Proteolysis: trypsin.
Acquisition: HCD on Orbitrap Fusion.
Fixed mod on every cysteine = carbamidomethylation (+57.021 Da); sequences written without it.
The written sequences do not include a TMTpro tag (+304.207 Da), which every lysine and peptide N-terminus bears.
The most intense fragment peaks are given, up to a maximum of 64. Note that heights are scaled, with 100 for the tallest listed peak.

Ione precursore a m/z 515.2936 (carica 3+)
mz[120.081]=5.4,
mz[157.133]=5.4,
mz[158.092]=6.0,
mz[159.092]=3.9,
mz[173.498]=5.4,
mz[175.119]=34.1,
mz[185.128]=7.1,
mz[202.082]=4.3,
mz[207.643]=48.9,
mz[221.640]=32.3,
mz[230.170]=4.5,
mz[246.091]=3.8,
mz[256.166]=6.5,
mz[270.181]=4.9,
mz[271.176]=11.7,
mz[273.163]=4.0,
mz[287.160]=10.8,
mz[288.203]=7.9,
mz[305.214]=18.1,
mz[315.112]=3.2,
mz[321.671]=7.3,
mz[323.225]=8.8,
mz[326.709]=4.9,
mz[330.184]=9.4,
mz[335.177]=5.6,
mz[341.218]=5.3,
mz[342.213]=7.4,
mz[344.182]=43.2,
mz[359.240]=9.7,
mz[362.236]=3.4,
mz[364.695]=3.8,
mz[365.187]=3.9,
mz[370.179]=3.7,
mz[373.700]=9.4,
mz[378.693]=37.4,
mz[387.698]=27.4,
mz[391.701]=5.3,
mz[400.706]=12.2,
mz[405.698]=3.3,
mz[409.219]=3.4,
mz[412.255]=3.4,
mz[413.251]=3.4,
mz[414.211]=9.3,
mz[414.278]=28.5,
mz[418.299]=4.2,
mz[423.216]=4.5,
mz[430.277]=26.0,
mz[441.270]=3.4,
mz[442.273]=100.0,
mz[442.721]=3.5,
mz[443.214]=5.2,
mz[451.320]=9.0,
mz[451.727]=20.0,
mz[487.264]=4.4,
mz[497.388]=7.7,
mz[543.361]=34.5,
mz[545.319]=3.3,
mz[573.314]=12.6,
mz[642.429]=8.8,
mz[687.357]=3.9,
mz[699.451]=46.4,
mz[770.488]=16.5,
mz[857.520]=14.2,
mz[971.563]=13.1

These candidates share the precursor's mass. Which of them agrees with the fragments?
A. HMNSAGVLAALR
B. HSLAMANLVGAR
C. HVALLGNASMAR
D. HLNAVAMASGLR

Answer: A
Matching the b and y ions to the spectrum gives 19 for A, 3 for B, 4 for C and 4 for D.

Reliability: secure, 99%
Identified fragments:
y1: 175.119
y2: 288.203
y3: 359.240
y4: 430.277
y5: 543.361
y6: 642.429
y7: 699.451
y8: 770.488
y9: 857.520
y10: 971.563
b1: 442.273
b1^2: 221.640
b2: 573.314
b2^2: 287.160
b3: 687.357
b3^2: 344.182
b4^2: 387.698
b5^2: 423.216
b6^2: 451.727
y1-NH3: 158.092
y2-NH3: 271.176
y3-NH3: 342.213
y4-NH3: 413.251
b3-H2O^2: 335.177
b4-H2O^2: 378.693
b5-H2O^2: 414.211
b6-H2O^2: 442.721
b6-NH3^2: 443.214
a1: 414.278
a2: 545.319
int LA-CO: 157.133
int LA: 185.128
int NS: 202.082
int MN: 246.091
int LAA: 256.166
int GVL: 270.181
int AGVL: 341.218
whole tag: 305.214